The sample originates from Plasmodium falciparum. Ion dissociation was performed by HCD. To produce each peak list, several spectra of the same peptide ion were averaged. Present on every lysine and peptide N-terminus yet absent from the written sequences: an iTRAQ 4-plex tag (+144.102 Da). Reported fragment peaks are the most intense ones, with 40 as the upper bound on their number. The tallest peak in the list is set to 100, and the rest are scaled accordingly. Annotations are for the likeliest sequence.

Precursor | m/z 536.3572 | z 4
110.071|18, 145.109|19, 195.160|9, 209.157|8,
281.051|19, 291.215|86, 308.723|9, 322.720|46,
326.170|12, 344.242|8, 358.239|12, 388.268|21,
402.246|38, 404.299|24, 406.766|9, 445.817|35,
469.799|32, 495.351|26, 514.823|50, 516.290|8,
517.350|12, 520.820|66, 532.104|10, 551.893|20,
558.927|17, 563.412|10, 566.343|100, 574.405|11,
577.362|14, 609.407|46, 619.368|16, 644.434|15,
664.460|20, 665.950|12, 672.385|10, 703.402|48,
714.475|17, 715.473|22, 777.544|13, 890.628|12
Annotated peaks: y(1) at 291.22, y(2) at 563.41, y(3) at 664.46, y(4) at 777.54, y(5) at 890.63, y(5)++ at 445.82, y(6)++ at 495.35, y(7)++ at 551.89, y(8)++ at 609.41, y(9)++ at 665.95, y(10)++ at 714.48, b(1)++ at 209.16, b(3) at 644.43, b(3)++ at 322.72, b(4) at 715.47, b(4)++ at 358.24, b(5)++ at 406.77, b(7)++ at 520.82, b(8)++ at 577.36, p-NH3++++ at 532.10, internal PID at 326.17, cleaved tag at 145.11
Sequence: KINAPIDLVLLTKK (99%)
Modifications: only the fixed ones
Elemental formula: C89[13C]12H180N22[15N]4O23
Monoisotopic mass: 2141.3999 Da
Bonds covered: 12 of 13
Protein match: Pyridoxal 5'-phosphate synthase subunit Pdx1 (pdx1, C6KT50)
Residues: 190-203
Taxon: Plasmodium falciparum